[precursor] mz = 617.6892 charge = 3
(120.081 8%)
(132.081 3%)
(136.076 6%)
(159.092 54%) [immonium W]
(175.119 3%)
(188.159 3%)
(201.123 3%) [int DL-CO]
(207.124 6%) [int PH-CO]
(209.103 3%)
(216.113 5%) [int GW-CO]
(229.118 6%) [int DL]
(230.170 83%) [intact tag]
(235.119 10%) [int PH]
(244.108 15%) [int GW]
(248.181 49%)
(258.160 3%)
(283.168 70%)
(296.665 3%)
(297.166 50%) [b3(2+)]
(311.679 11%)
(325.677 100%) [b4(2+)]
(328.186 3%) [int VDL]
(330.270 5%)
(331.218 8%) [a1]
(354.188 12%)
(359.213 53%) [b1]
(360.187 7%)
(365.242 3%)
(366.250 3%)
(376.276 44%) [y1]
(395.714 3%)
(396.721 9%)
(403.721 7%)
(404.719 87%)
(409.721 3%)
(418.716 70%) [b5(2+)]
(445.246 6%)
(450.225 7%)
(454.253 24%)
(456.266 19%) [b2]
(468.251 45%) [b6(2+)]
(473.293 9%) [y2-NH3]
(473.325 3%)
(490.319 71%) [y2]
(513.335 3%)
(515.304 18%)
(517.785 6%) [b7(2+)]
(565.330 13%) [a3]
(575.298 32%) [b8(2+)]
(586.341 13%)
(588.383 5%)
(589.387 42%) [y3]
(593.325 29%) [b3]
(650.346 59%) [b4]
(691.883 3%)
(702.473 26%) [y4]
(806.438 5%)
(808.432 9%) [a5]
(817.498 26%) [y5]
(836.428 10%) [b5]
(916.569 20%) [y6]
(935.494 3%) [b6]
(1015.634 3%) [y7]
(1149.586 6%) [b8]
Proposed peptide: [TMT6plex]-EPHGWVVDLVNK[TMT6plex] [confident, 99%]
Molecular formula: C80[13C]8H137N19[15N]2O22
Mass error: +0.1 ppm
Explained intensity: 71%
Bond coverage: 11 of 11
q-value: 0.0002
Protein match: Ubiquitin carboxyl-terminal hydrolase 24 (USP24, Q9UPU5)
Location: 276-287
Species: Homo sapiens
Measured neutral mass: 1850.046 Da

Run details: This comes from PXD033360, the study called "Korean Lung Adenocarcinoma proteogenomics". The material is from Homo sapiens. Sample details: material: lung tissue; clinical group: never-smoker lung adenocarcinoma without EGFR or ALK alteration; extract: tryptic peptides, high-pH reversed-phase fraction, global proteome; fraction: 3. The proteins had been digested by trypsin. The spectra come from Q Exactive, and fragmentation was by HCD.